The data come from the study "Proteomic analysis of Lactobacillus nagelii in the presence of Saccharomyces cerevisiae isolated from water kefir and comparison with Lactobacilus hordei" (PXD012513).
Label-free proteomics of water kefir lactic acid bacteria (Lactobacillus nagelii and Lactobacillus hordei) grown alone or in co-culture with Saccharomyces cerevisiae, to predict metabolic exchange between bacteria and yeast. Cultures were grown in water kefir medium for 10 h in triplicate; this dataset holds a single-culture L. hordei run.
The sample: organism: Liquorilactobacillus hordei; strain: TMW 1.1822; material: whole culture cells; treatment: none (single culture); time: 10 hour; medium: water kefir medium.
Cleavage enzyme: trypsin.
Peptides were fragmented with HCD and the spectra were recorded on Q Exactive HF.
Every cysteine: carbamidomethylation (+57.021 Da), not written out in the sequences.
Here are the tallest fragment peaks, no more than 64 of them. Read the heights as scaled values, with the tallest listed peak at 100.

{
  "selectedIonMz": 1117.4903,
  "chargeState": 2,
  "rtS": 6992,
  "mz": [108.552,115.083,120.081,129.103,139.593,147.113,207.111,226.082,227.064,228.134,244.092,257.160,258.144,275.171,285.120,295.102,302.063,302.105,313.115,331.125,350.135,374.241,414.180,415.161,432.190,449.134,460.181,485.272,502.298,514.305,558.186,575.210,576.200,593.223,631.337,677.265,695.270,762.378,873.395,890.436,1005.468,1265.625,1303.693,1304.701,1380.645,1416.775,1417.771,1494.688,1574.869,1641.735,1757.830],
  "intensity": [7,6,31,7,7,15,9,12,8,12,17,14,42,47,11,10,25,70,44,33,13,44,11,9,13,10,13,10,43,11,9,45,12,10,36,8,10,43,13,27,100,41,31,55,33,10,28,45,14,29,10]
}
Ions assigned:
147.113	y1 +K
275.171	y2 +Q
374.241	y3 +V
502.298	y4 +Q
631.337	y5 +E
762.378	y6 +M
890.436	y7 +Q
1005.468	y8 +D
1265.625	y10 +FI
1380.645	y11 +D
1494.688	y12 +N
1641.735	y13 +F
244.092	b2 +EN
331.125	b3 +S
593.223	b5 +FD
129.103	y1-H2O
257.160	y2-H2O
258.144	y2-NH3
485.272	y4-NH3
226.082	b2-H2O
227.064	b2-NH3
313.115	b3-H2O
460.181	b4-H2O
575.210	b5-H2O
576.200	b5-NH3
228.134	int. QV
350.135	int. SFD
120.081	immonium F
Assignment: ENSFDFNDFIDQMEQVQK (prob. 0.65) or ENSFDFNDFLDQMEQVQK (prob. 0.35)
Leucine and isoleucine cannot be told apart here.
Observed mass: 2232.966 Da